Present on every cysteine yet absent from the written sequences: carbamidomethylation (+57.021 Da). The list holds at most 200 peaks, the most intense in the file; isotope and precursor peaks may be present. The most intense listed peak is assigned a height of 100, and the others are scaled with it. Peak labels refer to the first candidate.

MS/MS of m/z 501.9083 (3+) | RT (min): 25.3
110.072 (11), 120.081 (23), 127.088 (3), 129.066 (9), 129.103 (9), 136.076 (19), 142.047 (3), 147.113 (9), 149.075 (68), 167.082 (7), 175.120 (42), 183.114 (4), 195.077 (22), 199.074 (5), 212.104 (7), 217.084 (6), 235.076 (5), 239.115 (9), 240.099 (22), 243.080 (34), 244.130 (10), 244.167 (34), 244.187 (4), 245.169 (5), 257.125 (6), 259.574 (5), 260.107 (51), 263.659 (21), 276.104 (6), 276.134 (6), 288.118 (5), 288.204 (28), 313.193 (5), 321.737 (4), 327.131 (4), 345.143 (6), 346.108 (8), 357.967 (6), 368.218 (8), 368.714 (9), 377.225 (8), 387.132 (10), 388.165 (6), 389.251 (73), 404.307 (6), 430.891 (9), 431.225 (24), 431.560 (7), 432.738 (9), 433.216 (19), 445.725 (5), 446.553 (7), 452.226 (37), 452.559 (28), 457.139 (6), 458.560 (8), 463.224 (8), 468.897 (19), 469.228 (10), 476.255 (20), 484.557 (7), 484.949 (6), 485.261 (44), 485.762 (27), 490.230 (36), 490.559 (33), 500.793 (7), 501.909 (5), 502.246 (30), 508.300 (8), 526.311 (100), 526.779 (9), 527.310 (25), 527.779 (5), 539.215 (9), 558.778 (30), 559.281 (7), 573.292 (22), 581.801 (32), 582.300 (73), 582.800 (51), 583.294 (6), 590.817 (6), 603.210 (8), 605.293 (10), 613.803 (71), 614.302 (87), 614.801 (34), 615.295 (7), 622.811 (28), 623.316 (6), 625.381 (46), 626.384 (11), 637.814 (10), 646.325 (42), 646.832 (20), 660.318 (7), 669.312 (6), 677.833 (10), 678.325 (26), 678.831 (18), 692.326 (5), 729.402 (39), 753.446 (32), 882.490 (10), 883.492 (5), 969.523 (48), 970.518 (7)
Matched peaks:
526.311  y4
614.302  y10-NH3++
389.251  y3
613.803  y10-H2O++
260.107  b2
969.523  y8
625.381  y5
485.261  y8++
175.120  y1
243.080  b2-NH3
614.801  y10-NH3++ isotope
753.446  y6
558.778  y9++
622.811  y10++
288.204  y2
485.762  y8++ isotope
678.325  y11-NH3++
527.310  y4 isotope
263.659  y4++
476.255  y8-H2O++
678.831  y11-NH3++ isotope
110.072  immonium H
626.384  y5 isotope
677.833  y11-H2O++
882.490  y7
368.714  y6-NH3++
526.779  y9-CH4SO++
239.115  int(HT)
432.738  y7-H2O++
508.300  y4-H2O
368.218  y6-H2O++
377.225  y6++
970.518  y8 isotope
559.281  y9++ isotope
623.316  y10++ isotope
388.165  b3
276.104  int(QM[+15.9949])
345.143  int(SEQ)
217.084  int(SE)
257.125  int(QQ)
883.492  y7 isotope
199.074  int(SE-H2O)
501.909  parent+++
313.193  y5++
235.076  int(M[+15.9949]S)
327.131  int(SEQ-H2O)
Potential peptides:
#1 MQQM[+15.9949]SEQVHTLR (confidence 99%)
Matched intensity: 52%; Backbone bonds with an ion: 10 of 11; Order not fixed by the main ion series: M1-Q2

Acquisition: The sample was prepared from Homo sapiens. Proteolytic enzyme: trypsin. These are HCD spectra.